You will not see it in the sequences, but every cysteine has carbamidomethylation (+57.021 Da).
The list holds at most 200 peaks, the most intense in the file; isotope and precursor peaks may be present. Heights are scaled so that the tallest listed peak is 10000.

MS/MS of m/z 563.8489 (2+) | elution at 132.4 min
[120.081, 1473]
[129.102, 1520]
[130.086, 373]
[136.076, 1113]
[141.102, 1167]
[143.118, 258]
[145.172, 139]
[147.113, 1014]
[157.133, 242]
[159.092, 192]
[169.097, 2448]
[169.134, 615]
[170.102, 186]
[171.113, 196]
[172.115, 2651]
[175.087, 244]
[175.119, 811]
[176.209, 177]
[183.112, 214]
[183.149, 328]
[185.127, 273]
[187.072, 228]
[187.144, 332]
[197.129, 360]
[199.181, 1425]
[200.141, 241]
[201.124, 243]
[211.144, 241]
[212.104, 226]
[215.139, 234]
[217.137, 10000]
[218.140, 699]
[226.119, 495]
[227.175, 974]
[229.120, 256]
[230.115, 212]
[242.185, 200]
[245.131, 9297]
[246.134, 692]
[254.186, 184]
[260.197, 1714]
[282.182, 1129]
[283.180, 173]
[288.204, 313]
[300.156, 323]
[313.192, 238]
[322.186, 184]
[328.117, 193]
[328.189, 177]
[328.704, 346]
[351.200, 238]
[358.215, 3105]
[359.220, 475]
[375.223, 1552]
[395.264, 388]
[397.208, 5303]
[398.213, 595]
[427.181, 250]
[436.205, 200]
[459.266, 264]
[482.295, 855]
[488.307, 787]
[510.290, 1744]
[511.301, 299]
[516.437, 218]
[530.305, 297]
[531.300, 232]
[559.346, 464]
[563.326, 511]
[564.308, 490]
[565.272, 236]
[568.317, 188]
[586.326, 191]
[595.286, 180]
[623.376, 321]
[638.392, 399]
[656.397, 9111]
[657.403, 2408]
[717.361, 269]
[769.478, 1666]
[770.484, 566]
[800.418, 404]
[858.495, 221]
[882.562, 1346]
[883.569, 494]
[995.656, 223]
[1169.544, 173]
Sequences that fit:
1) MLLIPAIDLK (0.99)
Formula: C53H95N11O13S; Calculated monoisotopic mass: 1125.6832 Da; Error: +0.1 ppm; Share of listed intensity explained: 79%; Bond coverage: 9 of 9; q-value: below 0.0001; Protein: 1-(5-phosphoribosyl)-5-[(5-phosphoribosylamino)methylideneamino] imidazole-4-carboxamide isomerase (hisA, Q1LIB1); Residues: 1-10; Organism: Cupriavidus metallidurans; Neutral mass: 1125.683 Da; Stretches of unproven order: none
Assigned peaks:
147.113	y1
260.197	y2
375.223	y3
488.307	y4
559.346	y5
656.397	y6
328.704	y6^2
769.478	y7
882.562	y8
995.656	y9
245.131	b2
358.215	b3
129.102	y1-H2O
130.086	y1-NH3
242.185	y2-H2O
638.392	y6-H2O
217.137	a2
141.102	PA-CO internal
157.133	AI-CO internal
169.097	PA internal
183.149	IP-CO internal
185.127	AI internal
199.181	LL-CO internal
201.124	ID-CO internal
211.144	IP internal
227.175	LL internal
229.120	ID internal
282.182	IPA internal
300.156	AID internal
395.264	LIPA internal
397.208	PAID internal
510.290	PAIDL internal
170.102	PA internal M+1
218.140	a2 M+1
246.134	b2 M+1
359.220	b3 M+1
398.213	PAID internal M+1
657.403	y6 M+1
770.484	y7 M+1
883.569	y8 M+1

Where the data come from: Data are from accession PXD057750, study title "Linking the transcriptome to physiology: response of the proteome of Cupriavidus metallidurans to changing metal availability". Species of origin: Cupriavidus metallidurans CH34. Sample conditions: medium: Tris-buffered mineral salt medium with sodium gluconate. Peptides were generated by digestion with trypsin. Fragmentation was carried out by HCD, with Orbitrap Exploris 480 as the instrument.